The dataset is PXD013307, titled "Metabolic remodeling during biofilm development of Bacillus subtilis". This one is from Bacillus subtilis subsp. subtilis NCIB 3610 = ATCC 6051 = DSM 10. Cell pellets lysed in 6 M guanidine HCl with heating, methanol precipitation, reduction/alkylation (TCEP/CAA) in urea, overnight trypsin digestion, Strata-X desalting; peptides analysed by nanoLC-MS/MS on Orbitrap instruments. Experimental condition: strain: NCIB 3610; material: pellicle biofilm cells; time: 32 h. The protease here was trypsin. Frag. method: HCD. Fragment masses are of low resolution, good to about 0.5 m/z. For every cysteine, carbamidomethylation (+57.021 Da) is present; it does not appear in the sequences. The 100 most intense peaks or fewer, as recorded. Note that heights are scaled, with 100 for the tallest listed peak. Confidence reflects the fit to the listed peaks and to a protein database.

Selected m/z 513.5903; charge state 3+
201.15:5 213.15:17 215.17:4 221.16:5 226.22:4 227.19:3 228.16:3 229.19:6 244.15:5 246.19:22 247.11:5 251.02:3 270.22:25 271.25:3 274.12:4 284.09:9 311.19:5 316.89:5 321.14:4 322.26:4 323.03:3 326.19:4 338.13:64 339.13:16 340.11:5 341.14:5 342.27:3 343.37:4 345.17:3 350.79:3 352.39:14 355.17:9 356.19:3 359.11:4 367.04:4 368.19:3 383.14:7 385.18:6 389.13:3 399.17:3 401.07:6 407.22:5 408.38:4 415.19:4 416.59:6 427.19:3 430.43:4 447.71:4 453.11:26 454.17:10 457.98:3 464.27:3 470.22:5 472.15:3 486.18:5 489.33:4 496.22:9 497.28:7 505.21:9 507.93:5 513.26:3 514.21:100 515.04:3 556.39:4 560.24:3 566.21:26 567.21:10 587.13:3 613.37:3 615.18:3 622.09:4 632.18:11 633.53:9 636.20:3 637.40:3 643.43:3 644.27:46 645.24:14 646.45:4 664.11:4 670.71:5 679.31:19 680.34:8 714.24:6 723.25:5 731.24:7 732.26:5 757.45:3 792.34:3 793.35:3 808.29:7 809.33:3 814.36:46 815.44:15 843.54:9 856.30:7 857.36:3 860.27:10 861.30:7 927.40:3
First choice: CIDKDVELLDYR
Estimated confidence: 0.99
Modified residues: only the fixed ones
Chemical formula: C66H107N17O23S
Theoretical neutral mass: 1537.7446 Da
Mass error: +2.9 ppm
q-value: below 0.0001
Species: Bacillus subtilis
Observed mass: 1537.749 Da
Residues whose order the peaks leave open: C1-I2, K4-D5, Y11-R12
Labelled peaks: 246.19 = a2+, 274.12 = b2+, 338.13 = y2+, 389.13 = b3+, 453.11 = y3+, 566.21 = y4+, 567.21 = y4+ isotope, 615.18 = b5-NH3+, 632.18 = b5+, 633.53 = y10++, 679.31 = y5+, 680.34 = y5+ isotope, 714.24 = b6-NH3+, 731.24 = b6+, 808.29 = y6+, 809.33 = y6+ isotope, 860.27 = b7+, 861.30 = b7+ isotope